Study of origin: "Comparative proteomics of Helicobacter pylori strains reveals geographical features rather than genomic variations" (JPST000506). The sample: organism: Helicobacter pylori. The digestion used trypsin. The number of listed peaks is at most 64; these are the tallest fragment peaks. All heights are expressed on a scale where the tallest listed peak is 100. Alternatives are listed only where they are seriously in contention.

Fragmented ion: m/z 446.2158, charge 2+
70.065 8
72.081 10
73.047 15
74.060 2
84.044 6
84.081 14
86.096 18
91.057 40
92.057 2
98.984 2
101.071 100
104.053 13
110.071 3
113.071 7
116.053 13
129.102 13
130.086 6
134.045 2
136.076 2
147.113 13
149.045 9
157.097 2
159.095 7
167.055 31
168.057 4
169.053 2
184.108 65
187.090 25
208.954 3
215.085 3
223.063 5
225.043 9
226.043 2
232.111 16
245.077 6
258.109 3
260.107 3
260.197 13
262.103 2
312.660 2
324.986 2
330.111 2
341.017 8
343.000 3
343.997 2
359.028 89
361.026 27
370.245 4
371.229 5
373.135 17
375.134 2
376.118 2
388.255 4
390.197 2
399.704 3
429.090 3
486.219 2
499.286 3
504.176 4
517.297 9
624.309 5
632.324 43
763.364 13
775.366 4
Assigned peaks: 147.113 [y1 +K], 388.255 [y3 +IQ], 517.297 [y4 +E], 632.324 [y5 +D], 763.364 [y6 +M], 260.107 [b2 +QM], 375.134 [b3 +D], 504.176 [b4 +E], 129.102 [y1-H2O], 130.086 [y1-NH3], 370.245 [y3-H2O], 371.229 [y3-NH3], 499.286 [y4-H2O], 101.071 [a1], 232.111 [a2], 376.118 [internal-MDE], 486.219 [internal-DEIQ], 84.044 [immonium E-H2O], 84.081 [immonium K-NH3], 86.096 [immonium L/I], 104.053 [immonium M]
Best candidate: QMDEIQK (toss-up, 50%) or QMDIEQK (long shot, 25%)
Two adjacent residues could be the other way round.